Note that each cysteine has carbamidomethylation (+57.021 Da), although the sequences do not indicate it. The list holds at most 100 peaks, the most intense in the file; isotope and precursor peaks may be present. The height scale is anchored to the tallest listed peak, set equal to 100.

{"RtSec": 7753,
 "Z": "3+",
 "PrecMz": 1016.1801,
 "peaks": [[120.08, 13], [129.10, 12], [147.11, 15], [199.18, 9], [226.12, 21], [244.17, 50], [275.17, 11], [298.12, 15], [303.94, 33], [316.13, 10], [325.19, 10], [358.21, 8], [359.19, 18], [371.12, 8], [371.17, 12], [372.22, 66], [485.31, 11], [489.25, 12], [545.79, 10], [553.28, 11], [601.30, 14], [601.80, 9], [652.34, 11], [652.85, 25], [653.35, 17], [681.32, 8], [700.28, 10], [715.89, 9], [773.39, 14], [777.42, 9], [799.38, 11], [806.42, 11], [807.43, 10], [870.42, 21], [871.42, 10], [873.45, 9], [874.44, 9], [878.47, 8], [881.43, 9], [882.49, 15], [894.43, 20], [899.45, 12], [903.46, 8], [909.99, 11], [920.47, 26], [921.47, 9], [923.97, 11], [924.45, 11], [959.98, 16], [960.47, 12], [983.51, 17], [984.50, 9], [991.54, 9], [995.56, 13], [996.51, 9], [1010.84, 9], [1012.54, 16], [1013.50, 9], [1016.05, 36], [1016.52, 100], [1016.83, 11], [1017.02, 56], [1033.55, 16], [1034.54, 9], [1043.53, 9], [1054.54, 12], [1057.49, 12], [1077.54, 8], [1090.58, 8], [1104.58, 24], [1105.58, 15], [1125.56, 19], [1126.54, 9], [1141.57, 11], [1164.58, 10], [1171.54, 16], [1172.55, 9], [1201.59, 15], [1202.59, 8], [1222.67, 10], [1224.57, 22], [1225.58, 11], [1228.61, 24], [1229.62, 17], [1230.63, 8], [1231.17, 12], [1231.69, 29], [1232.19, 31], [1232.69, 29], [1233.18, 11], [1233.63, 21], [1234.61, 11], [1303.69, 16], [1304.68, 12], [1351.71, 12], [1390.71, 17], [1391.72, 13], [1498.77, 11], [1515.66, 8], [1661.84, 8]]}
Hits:
#1 ILGEDSSKNVFLSPMSISSALAM[Oxidation]VFMGAK 99%
Theoretical neutral mass: 3045.5225 Da; Intensity explained: 23%; Cleavages seen: 13 of 28; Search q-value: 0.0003; Stretches of unproven order: I1-V10, F11-L12, P14-I17, F25-M26, G27-A28
Interpreted peaks: 120.08 -> imm. F | 129.10 -> y1-H2O | 147.11 -> y1 | 199.18 -> a2 | 275.17 -> y3 | 298.12 -> internal SPM-H2O | 316.13 -> internal SPM | 359.19 -> internal ISSA | 553.28 -> y5 | 652.34 -> y6 | 799.38 -> y7 | 806.42 -> y8-CH4SO | 807.43 -> y8-CH4SO M+1 | 870.42 -> y8 | 871.42 -> y8 M+1 | 920.47 -> y18-NH3++ | 983.51 -> y9 | 984.50 -> y9 M+1 | 1043.53 -> b10 | 1054.54 -> y10 | 1141.57 -> y11 | 1164.58 -> y22-NH3++ | 1228.61 -> y12 | 1229.62 -> y12 M+1 | 1230.63 -> y12 M+2 | 1303.69 -> b12 | 1390.71 -> b13

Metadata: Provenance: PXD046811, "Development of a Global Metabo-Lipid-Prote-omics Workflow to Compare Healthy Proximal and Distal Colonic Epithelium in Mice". Sample source (organism): Mus musculus. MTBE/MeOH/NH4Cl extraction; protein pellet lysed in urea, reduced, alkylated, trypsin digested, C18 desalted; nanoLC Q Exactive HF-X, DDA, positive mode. Conditions of this sample: genotype: wild type; health: healthy. Cleavage enzyme: trypsin. Fragment spectra were generated by HCD and measured on Q Exactive HF-X.